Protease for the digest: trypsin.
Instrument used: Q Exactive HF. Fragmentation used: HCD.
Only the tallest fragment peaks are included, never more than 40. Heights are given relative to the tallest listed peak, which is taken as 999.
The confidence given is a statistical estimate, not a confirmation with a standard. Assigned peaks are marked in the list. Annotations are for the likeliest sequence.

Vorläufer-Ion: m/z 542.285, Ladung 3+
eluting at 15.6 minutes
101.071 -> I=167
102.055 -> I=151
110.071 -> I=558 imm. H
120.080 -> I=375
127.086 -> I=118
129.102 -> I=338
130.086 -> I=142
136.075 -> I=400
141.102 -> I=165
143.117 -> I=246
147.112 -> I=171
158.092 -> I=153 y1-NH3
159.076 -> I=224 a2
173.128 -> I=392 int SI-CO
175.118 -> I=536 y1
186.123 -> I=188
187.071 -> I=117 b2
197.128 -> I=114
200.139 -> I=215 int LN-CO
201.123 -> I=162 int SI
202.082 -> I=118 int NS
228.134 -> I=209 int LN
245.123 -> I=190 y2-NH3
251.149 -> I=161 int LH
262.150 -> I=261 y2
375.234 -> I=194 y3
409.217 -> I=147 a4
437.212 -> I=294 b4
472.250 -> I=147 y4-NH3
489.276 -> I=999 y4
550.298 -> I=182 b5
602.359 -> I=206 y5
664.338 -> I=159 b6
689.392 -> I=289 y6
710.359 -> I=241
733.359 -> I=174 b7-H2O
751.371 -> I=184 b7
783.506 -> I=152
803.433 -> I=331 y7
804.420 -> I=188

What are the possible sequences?
1) DALHLNSANSINISR (99%)